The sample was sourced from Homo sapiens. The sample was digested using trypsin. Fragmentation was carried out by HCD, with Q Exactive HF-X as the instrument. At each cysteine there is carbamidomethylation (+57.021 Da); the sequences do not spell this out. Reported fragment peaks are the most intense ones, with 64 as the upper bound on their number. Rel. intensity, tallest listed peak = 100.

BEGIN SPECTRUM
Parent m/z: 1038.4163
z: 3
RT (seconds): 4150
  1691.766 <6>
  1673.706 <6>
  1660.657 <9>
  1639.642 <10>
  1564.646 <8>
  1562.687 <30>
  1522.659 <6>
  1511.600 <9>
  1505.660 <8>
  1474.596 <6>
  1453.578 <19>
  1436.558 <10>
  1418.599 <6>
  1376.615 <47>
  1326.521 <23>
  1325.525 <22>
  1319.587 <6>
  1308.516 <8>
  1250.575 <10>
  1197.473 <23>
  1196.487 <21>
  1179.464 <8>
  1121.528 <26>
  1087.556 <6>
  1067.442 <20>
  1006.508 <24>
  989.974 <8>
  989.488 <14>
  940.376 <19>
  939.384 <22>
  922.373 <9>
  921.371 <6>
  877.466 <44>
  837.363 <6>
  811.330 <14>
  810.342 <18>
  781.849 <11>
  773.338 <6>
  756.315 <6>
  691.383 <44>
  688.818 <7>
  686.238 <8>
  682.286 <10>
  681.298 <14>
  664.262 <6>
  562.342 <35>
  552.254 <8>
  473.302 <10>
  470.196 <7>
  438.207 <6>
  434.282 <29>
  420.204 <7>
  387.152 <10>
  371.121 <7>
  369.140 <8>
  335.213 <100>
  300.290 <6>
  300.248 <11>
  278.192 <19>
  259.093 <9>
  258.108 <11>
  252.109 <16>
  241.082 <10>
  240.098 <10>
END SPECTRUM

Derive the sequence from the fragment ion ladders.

Converting the precursor at m/z 1038.4163 (3+) to neutral mass gives 3112.227 Da.

Reading the y ions from the C-terminus, with water plus a proton (19.018) as the start:
y? 278.192: +259.174 = an unread stretch
y? 335.213: +57.021 = G
y? 434.282: +99.069 = V
y? 562.342: +128.060 = Q
y? 691.383: +129.041 = E
y? 877.466: +186.083 = W
y? 1006.508: +129.042 = E
y? 1121.528: +115.020 = D
y? 1250.575: +129.047 = E
y? 1474.596: +224.021 = an unread stretch
y? 1660.657: +186.061 = a gap that may be W, or A + D, or E + G (this step gives no order)
Mass difference, last y ion to MH+: 1452.58 = an unread stretch

b ions read from the N-terminal end; the starting point is a proton (1.007):
b2 252.109: +251.102 = a gap that may be H + N (this step gives no order)
b? 438.207: +186.098 = a gap that may be W, or S + V (this step gives no order)
b? 552.254: +114.047 = N
b? 681.298: +129.044 = E
b? 810.342: +129.044 = E
b? 939.384: +129.042 = E
b? 1067.442: +128.058 = Q
b? 1196.487: +129.045 = E
b? 1325.525: +129.038 = E
b? 1453.578: +128.053 = Q
b? 1639.642: +186.064 = a gap that may be W, or A + D, or E + G (this step gives no order)

From these steps alone: [251.102][186.098]NEEEQEEQ[186.064][224.021]EDEWEQVG[259.174].

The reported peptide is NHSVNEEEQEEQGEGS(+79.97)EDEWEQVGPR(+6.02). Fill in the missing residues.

NH accounts for the 251.102 gap (calc. 251.102).
SV accounts for the 186.098 gap (calc. 186.100).
GE accounts for the 186.064 gap (calc. 186.064).
GS(+79.97) accounts for the 224.021 gap (calc. 224.020).
PR(+6.02) accounts for the 259.174 gap (calc. 259.174).
Whole peptide: calculated 3112.226 Da, measured 3112.227.

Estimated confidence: 99%
Matched peaks: y2 at 278.19 | y3 at 335.21 | y4 at 434.28 | y5 at 562.34 | y6 at 691.38 | y7 at 877.47 | y8 at 1006.51 | y9 at 1121.53 | y10 at 1250.58 | y12 at 1474.60 | y14 at 1660.66 | b2 at 252.11 | b4 at 438.21 | b5 at 552.25 | b6 at 681.30 | b7 at 810.34 | b8 at 939.38 | b8^2+ at 470.20 | b9 at 1067.44 | b10 at 1196.49 | b11 at 1325.53 | b12 at 1453.58 | b14 at 1639.64 | y8-NH3 at 989.49 | y11-H3PO4 at 1319.59 | y12-H3PO4 at 1376.62 | y12-H3PO4^2+ at 688.82 | y13-H3PO4 at 1505.66 | y14-H3PO4 at 1562.69 | y14-H3PO4^2+ at 781.85 | b4-H2O at 420.20 | b6-NH3 at 664.26 | b8-H2O at 921.37 | b10-NH3 at 1179.46 | b12-NH3 at 1436.56 | b14-H2O^2+ at 811.33 | internal EQ-H2O at 240.10 | internal EE-H2O at 241.08 | internal EQ at 258.11 | internal EE at 259.09 | internal EEQ-H2O at 369.14 | internal EEQ at 387.15 | b11 13C at 1326.52